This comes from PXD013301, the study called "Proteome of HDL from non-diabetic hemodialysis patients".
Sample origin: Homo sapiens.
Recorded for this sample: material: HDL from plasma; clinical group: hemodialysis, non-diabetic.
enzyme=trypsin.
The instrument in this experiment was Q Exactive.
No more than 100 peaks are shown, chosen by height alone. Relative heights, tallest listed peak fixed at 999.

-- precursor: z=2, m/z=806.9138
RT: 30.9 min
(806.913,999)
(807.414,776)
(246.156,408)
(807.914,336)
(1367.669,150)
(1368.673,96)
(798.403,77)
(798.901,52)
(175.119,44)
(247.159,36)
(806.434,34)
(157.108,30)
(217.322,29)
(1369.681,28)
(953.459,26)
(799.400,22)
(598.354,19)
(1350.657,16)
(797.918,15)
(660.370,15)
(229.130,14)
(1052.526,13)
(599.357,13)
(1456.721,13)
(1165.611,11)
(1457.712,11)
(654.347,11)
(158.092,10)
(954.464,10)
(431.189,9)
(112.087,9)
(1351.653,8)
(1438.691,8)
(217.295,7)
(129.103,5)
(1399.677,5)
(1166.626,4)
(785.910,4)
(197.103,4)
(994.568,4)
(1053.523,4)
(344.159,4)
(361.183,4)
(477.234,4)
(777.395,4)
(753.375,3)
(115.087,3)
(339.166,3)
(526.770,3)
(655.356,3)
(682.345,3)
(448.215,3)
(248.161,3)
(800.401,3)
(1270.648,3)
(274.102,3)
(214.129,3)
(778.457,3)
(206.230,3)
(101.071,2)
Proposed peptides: {"RGPGGAWAAEVISN(deam)AR": "probable"}
PTMs: deamidation on N14 | Elemental formula: C69H109N23O22 | Calculated monoisotopic mass: 1611.8118 Da | Precursor mass error: +0.8 ppm | Matched intensity: 94% | Backbone bonds with an ion: 10 of 15 | Species: Homo sapiens | Measured neutral mass: 1611.813 Da
Ion assignments: imm(R-NH3) = 112.09; y1-H2O = 157.11; y1-NH3 = 158.09; y1 = 175.12; b2-NH3 = 197.10; b2 = 214.13; y2-NH3 = 229.13; y2 = 246.16; y2 isotope = 247.16; y2 2nd isotope = 248.16; SN(deam)A internal = 274.10; y3-NH3 = 344.16; y3 = 361.18; y4-NH3 = 431.19; y4 = 448.22; b10++ = 477.23; b11++ = 526.77; a7 = 654.35; y6 = 660.37; b7 = 682.35; b8 = 753.38; precursor-NH3++ = 798.40; precursor-NH3++ isotope = 798.90; precursor-NH3++ 2nd isotope = 799.40; precursor++ = 806.91; precursor++ isotope = 807.41; precursor++ 2nd isotope = 807.91; b10 = 953.46; b10 isotope = 954.46; b11 = 1052.53; b11 isotope = 1053.52; b12 = 1165.61; b14 = 1367.67; b14 isotope = 1368.67; b14 2nd isotope = 1369.68; y15 = 1456.72; y15 isotope = 1457.71